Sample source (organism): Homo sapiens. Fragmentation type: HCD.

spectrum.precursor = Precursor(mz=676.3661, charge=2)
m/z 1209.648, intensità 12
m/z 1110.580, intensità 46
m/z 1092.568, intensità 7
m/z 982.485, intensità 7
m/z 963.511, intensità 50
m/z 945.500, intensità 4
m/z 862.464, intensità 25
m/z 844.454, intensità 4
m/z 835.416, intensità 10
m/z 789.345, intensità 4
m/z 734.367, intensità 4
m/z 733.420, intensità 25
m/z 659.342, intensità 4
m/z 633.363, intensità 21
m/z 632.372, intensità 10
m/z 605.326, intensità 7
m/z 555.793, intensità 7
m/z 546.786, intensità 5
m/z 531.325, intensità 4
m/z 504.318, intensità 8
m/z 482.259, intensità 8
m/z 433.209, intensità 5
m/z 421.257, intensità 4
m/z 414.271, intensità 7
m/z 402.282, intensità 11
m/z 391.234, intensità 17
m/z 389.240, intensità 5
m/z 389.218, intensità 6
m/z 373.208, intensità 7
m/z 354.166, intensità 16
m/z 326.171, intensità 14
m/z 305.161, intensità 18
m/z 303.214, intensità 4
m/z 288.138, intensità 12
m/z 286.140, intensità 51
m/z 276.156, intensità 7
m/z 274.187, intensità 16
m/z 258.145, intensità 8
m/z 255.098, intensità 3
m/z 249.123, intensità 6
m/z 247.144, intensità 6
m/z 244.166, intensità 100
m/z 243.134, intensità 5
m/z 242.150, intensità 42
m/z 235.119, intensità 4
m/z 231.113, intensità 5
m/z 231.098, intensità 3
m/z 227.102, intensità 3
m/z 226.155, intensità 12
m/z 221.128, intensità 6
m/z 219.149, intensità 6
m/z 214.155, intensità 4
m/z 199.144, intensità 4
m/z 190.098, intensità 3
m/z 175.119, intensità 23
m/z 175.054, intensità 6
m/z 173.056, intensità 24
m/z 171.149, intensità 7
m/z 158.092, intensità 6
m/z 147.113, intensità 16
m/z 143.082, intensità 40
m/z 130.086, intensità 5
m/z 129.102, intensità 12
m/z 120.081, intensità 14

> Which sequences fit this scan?
[Carbamyl]-VVFTETTEVRK
Confidence: 99%

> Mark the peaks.
963.511 → y8
1110.580 → y9
242.150 → b2
143.082 → b1
733.420 → y6
862.464 → y7
147.113 → y1
120.081 → imm(F)
129.102 → y1-H2O
1209.648 → y10
402.282 → y3
632.372 → y5
482.259 → y8(2+)
1092.568 → y9-H2O
605.326 → y10(2+)
555.793 → y9(2+)
389.218 → b3
221.128 → int(FT-CO)
219.149 → int(VF-CO)
249.123 → int(FT)
247.144 → int(VF)
130.086 → y1-NH3
231.113 → int(FT-H2O)
546.786 → y9-H2O(2+)
531.325 → y4
303.214 → y2
945.500 → y8-H2O
214.155 → a2
844.454 → y7-H2O
231.098 → int(TE)

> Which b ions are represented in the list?
b1, b2 and b3.

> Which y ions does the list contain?
y1, y2, y3, y4, y5, y6, y7, y8, y9 and y10.